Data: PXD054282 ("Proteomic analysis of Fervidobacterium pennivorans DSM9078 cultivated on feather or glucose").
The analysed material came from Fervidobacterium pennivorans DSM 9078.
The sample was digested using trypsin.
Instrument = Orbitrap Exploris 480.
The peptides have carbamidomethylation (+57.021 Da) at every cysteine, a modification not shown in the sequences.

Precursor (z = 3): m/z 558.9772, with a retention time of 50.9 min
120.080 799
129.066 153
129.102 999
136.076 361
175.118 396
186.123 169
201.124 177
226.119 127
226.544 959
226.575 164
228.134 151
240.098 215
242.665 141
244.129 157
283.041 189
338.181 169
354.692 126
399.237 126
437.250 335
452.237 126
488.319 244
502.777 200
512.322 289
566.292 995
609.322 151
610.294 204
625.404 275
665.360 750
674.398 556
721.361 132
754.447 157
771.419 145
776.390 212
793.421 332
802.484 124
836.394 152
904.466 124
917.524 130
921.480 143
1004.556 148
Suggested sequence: VGKNIIEQQVEVYR
P(correct): 99%
PTMs: none
Formula: C74H123N21O23
Error: -0.2 ppm
Source protein: Isoleucine--tRNA ligase (ileS, Q9XDB4)
Residues: 628-641
Taxon: Fervidobacterium pennivorans
Precursor neutral mass: 1673.910 Da
Assignments: a2 129.102 | imm(Y) 136.076 | y1 175.118 | internal-GK 186.123 | internal-NI 228.134 | y2 338.181 | b4 399.237 | y3 437.250 | y7-H2O++ 452.237 | b5 512.322 | y4 566.292 | b6 625.404 | y5 665.360 | b7 754.447 | y6-NH3 776.390 | y6 793.421 | y7-NH3 904.466 | y7 921.480